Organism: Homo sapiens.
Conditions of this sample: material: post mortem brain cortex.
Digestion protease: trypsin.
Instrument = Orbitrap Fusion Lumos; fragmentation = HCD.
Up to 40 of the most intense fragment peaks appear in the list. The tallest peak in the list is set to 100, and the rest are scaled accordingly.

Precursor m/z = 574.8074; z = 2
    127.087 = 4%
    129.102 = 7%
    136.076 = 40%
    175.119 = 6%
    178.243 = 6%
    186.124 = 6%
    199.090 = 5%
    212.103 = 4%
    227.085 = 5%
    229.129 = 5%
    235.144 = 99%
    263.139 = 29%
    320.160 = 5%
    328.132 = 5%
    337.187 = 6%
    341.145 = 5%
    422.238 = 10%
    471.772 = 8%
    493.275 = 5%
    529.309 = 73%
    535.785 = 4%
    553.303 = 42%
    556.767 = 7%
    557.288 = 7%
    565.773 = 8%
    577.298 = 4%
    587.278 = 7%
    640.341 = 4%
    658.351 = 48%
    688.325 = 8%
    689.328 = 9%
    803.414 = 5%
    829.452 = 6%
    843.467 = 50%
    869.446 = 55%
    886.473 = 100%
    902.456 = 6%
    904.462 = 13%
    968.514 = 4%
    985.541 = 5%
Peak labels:
| m/z | ion |
|---|---|
| 175.12 | y1 +R |
| 529.31 | y5 |
| 658.35 | y6 +E |
| 829.45 | y7 +K(+43.01) |
| 886.47 | y8 +G |
| 985.54 | y9 +V |
| 493.28 | y9^2 |
| 263.14 | b2 +YV |
| 320.16 | b3 +G |
| 640.34 | y6-18 |
| 869.45 | y8-17 |
| 968.51 | y9-17 |
| 235.14 | a2 |
| 229.13 | int GK(+43.01) |
| 136.08 | Imm-Y |
Best match: YVGK(+43.01)EPSGLR (confidence 90%)
Formula: C50H81N15O16 | Calculated monoisotopic mass: 1147.5986 Da | Precursor error: +1.5 ppm | Matched intensity: 67% | Backbone bonds with an ion: 6 of 9 | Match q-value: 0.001 | Organism: Homo sapiens